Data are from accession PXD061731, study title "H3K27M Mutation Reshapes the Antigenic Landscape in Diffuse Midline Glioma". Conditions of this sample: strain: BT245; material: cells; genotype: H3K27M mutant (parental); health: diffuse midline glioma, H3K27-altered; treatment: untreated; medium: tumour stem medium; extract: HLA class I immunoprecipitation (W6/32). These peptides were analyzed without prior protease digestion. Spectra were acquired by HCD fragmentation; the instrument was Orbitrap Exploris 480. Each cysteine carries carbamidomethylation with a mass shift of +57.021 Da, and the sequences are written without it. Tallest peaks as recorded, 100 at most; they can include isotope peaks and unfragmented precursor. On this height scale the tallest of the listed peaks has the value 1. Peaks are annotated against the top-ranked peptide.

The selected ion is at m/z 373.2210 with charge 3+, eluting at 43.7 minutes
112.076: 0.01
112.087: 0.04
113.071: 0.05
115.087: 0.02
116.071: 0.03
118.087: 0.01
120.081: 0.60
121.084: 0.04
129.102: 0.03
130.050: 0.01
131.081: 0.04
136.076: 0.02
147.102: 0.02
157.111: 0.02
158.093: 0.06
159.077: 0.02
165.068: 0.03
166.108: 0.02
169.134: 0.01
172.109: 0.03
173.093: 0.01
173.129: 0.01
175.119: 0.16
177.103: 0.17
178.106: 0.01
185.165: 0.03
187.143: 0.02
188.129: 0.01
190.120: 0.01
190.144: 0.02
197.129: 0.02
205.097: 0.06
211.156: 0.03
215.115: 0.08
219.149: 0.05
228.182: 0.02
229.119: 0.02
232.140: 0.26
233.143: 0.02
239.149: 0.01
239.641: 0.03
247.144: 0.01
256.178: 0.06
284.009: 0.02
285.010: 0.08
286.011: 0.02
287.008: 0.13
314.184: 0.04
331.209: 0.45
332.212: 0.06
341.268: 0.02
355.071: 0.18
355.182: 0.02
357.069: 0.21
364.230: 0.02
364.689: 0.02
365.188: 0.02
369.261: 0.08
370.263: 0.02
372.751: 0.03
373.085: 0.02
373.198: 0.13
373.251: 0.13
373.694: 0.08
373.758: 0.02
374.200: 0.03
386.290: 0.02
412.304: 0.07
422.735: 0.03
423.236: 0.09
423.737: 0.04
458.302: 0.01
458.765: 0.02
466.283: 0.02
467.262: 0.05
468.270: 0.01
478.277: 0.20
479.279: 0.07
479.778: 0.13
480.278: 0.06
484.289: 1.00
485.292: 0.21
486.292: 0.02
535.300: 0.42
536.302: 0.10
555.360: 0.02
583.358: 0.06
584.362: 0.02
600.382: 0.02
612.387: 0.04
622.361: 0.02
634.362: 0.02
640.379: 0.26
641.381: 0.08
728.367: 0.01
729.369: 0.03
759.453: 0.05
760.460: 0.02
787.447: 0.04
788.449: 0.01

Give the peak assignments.
175.119  y1
232.140  y2
331.209  y3
166.108  y3++
478.277  y4
239.641  y4++
535.300  y5
634.362  y6
256.178  b2
369.261  b3
484.289  b4
583.358  b5
640.379  b6
787.447  b7
158.093  y1-NH3
215.115  y2-NH3
314.184  y3-NH3
422.735  y8-H2O++
239.149  b2-NH3
120.081  b2-NH3++
466.283  b4-H2O
467.262  b4-NH3
228.182  a2
341.268  a3
555.360  a5
612.387  a6
759.453  a7
177.103  GF-CO internal
205.097  GF internal
219.149  FV-CO internal
229.119  LD internal
247.144  FV internal
112.087  immonium R-NH3
178.106  GF-CO internal iso1
233.143  y2 iso1
332.212  y3 iso1
370.263  b3 iso1
479.279  y4 iso1
485.292  b4 iso1
486.292  b4 iso2
536.302  y5 iso1
584.362  b5 iso1
641.381  b6 iso1
760.460  a7 iso1
788.449  b7 iso1

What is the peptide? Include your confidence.
RVLDVGFVGR
P(correct): 99%

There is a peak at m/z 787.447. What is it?
The identity of the m/z 787.447 peak is b7: the first 7 residues (RVLDVGF), charge 1+.